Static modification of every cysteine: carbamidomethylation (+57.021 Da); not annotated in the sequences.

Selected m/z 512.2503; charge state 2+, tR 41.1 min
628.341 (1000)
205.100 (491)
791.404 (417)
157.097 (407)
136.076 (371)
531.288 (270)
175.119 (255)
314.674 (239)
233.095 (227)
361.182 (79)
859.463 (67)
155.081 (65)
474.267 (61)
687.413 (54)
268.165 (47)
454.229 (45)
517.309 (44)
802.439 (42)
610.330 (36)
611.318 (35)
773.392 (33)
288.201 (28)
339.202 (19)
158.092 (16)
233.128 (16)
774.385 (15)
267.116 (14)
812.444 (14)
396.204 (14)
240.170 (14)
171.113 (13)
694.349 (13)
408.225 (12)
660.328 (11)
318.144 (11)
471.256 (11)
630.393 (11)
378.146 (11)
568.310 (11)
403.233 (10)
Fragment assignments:
- y1 +R, 175.12
- y3 +AD, 361.18
- y4 +I, 474.27
- y5 +G, 531.29
- y6 +P, 628.34
- y6 2+, 314.67
- y7 +Y, 791.40
- y7 2+, 396.20
- b2 +TM, 233.10
- y1-NH3, 158.09
- y6-H2O, 610.33
- y6-NH3, 611.32
- y7-H2O, 773.39
- y7-NH3, 774.39
- b3-H2O, 378.15
- a2, 205.10
- internal PG, 155.08
- internal GI, 171.11
- internal PGI, 268.17
- internal YPG, 318.14
- internal PGIA, 339.20
- internal PGIAD, 454.23
- Y immonium, 136.08
First choice: TMYPGIADR
Certainty: weak
Other possibilities: TMYPGLADR (weak)
Leucine and isoleucine cannot be told apart here.

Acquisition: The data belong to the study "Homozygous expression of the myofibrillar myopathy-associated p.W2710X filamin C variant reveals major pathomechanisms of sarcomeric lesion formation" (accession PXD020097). The sample was sourced from Mus musculus. Digestion was done with trypsin. Measured on Q Exactive.